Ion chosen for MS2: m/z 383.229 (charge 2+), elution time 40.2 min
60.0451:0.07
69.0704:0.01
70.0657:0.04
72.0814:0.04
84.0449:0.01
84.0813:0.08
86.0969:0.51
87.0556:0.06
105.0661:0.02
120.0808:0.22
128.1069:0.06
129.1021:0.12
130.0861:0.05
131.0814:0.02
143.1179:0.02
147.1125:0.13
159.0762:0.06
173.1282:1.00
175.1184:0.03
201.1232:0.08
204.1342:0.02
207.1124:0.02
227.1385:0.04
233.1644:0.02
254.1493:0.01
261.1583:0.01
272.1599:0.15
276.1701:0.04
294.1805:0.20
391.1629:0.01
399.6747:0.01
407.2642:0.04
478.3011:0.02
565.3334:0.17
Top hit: SISALFK
How sure: confident, 99%
Next best: none
PTMs: none
Chemical formula: C36H60N8O10
Taxon: Phaeodactylum tricornutum
Measured neutral mass: 764.443 Da
Annotated peaks: y1+ +K (147.11); y2+ +F (294.18); y3+ +L (407.26); y4+ +A (478.30); y5+ +S (565.33); b2+ +SI (201.12); y1-H2O+ (129.10); y1-NH3+ (130.09); y2-H2O+ (276.17); a1+ (60.05); a2+ (173.13); int(SA-CO) (131.08); int(SA) (159.08); int(LF-CO) (233.16); int(ISA-H2O) (254.15); int(LF) (261.16); int(ISA) (272.16); imm K-NH3 (84.08); imm L/I (86.10); imm F (120.08)

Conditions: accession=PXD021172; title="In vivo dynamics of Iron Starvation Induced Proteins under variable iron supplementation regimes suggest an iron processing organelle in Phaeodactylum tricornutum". The sample originates from Phaeodactylum tricornutum. Experimental condition: material: cells. The digesting enzyme was trypsin. Tandem mass spectra were obtained on Q Exactive Plus.